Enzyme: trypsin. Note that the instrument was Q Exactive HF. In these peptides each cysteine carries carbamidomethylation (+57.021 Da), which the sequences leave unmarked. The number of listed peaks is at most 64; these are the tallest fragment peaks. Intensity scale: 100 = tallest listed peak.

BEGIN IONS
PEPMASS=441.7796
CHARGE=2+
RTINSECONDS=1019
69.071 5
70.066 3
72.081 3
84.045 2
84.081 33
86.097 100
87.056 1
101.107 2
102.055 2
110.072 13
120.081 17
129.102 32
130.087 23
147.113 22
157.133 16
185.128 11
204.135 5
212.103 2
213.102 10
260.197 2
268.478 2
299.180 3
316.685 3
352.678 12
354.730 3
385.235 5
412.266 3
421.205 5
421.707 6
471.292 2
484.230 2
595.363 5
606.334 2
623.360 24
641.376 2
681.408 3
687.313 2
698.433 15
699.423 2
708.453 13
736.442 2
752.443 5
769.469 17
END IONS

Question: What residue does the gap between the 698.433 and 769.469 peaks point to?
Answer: The difference is 71.036, which corresponds to alanine (A), residue mass 71.037.

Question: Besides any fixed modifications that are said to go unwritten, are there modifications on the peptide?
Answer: No, nothing to report.

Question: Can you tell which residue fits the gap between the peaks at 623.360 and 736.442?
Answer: The match is leucine or isoleucine (L/I): gap 113.082, residue mass 113.084.

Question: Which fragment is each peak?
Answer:
  86.097 immonium L/I
  84.081 immonium K-NH3
  129.102 y1-H2O
  623.360 b6
  130.087 y1-NH3
  147.113 y1
  769.469 y7
  157.133 a2
  698.433 y6
  708.453 a7
  185.128 b2
  385.235 y7++
  595.363 a6
  752.443 y7-NH3
  70.066 immonium P
  299.180 int AAR
  681.408 y6-NH3
  412.266 b4
  471.292 y4
  260.197 y2
  606.334 b6-NH3
  736.442 b7
  101.107 immonium K
  212.103 int PN
  87.056 immonium N

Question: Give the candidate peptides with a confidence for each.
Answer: IAARPNIK
How sure: 0.98
Other contenders: none in contention